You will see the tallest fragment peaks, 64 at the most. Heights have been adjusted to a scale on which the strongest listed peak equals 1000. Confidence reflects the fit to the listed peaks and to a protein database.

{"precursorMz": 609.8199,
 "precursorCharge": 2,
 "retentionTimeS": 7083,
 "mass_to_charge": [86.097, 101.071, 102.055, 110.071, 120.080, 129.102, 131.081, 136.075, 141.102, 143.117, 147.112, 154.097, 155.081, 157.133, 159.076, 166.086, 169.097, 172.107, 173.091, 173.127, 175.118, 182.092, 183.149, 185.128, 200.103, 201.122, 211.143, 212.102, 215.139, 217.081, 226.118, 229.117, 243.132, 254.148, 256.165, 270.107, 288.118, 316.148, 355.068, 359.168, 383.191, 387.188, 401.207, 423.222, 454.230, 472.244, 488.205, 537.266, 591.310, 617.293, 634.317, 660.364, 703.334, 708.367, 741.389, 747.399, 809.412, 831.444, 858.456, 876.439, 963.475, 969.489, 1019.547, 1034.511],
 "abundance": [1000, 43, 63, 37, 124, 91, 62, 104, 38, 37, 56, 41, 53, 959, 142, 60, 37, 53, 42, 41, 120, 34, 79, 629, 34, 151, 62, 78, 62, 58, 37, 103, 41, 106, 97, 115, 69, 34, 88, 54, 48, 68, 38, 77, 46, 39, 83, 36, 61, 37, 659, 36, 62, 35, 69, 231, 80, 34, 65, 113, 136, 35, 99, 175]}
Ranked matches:
* ALASEIPNFEK (99%)
Mods: none; Molecular formula: C55H87N13O18; Monoisotopic mass: 1217.6292 Da; Mass error: -3.2 ppm; Intensity explained: 71%; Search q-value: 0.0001; Neutral mass: 1217.625 Da
Assigned peaks: immonium L/I 86.10, immonium E 102.06, immonium F 120.08, y1-H2O 129.10, int. AS-CO 131.08, y1 147.11, a2 157.13, int. AS 159.08, int. IP-CO 183.15, b2 185.13, int. IP 211.14, int. PN 212.10, int. EI-CO 215.14, int. SE 217.08, int. EI 243.13, b3 256.17, int. ASE-H2O 270.11, int. ASE 288.12, int. PNF 359.17, y3 423.22, b5-H2O 454.23, y4 537.27, y5-NH3 617.29, y5 634.32, y6 747.40, y7 876.44, y8 963.48, y9 1034.51

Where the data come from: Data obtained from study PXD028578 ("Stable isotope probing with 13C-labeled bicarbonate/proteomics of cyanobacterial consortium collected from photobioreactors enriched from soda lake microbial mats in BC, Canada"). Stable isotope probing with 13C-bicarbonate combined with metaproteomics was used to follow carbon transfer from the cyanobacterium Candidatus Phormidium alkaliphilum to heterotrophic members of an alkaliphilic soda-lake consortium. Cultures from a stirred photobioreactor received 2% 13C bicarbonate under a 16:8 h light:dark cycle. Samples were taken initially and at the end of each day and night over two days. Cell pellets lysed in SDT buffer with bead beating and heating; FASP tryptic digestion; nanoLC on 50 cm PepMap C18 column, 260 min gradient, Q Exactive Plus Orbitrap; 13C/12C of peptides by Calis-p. Recorded for this sample: organism: cyanobacterial consortium (Candidatus Phormidium alkaliphilum with heterotrophic bacteria); material: cell pellet; treatment: 13C-bicarbonate (2% 13C); setting: stirred photobioreactor, 16:8 h light:dark. Cleaved with trypsin. The fragments were produced by HCD.